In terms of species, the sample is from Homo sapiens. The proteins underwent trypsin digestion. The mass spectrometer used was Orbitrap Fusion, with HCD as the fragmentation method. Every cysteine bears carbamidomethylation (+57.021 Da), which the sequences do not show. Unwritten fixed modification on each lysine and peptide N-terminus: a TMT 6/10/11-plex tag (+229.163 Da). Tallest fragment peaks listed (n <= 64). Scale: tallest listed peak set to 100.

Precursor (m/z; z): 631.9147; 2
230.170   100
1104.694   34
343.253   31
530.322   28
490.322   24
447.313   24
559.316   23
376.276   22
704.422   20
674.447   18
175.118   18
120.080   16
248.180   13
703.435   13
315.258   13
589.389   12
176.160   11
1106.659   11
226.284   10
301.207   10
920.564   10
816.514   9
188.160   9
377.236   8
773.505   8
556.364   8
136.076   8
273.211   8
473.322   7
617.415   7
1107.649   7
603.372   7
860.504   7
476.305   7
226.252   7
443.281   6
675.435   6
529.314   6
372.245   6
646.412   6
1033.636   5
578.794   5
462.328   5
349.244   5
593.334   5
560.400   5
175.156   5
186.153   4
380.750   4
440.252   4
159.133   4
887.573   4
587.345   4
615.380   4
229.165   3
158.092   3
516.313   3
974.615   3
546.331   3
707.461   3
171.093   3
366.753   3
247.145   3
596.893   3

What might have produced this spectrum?
AAALFIAK
Certainty: 0.99

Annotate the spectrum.
376.276	y1+
447.313	y2+
560.400	y3+
707.461	y4+
301.207	b1+
372.245	b2+
443.281	b3+
556.364	b4+
703.435	b5+
816.514	b6+
273.211	a1+
675.435	a5+
120.080	imm(F)
230.170	intact tag

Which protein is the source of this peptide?
Tubulin polyglutamylase complex subunit 1 (TPGS1, Q6ZTW0), residues 278 to 285.

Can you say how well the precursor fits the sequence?
Referenced to the computed m/z of 631.9155, the error is -1.2 ppm.

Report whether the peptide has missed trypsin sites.
Missed sites: 0.

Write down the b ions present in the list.
b1, b2, b3, b4, b5 and b6.